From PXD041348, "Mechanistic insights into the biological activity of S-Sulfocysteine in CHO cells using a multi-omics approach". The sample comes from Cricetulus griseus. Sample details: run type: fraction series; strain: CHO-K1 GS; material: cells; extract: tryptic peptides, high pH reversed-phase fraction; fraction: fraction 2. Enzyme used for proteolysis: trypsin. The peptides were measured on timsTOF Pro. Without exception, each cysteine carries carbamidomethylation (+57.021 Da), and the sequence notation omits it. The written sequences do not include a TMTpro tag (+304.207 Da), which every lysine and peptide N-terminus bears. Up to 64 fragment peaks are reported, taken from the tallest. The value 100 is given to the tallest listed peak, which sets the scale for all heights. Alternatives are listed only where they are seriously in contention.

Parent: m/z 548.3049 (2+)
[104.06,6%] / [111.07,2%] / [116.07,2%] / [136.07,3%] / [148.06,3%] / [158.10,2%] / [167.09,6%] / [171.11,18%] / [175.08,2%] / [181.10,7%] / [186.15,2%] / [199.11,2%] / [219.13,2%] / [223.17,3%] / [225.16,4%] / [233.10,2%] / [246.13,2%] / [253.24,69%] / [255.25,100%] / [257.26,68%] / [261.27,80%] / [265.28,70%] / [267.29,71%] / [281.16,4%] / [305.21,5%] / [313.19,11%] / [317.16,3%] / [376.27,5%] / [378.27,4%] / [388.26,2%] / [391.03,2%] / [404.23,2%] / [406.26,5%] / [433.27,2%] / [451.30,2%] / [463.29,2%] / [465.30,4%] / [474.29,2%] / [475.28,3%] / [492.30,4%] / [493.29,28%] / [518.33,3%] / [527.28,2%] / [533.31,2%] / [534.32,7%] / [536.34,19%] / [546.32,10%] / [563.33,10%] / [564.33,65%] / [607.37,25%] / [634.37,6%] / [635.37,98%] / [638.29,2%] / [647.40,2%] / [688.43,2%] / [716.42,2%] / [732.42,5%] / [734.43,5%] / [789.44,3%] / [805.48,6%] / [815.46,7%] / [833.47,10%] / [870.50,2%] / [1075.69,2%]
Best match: TSAAPTMI, probability 95%
Modifications: only the fixed ones
Elemental formula: C41[13C]7H83N9[15N]2O15S
Calculated mass: 1094.5966 Da
Matched intensity: 32%
Cleavages seen: 6 of 7
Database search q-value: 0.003
Neutral mass: 1094.595 Da
Matched peaks: 635.37 [b4], 564.33 [b3], 493.29 [b2], 607.37 [a4], 536.34 [a3], 546.32 [b3-H2O], 833.47 [b6], 815.46 [b6-H2O], 406.26 [b1], 732.42 [b5], 305.21 [whole tag], 465.30 [a2], 378.27 [a1], 475.28 [b2-H2O]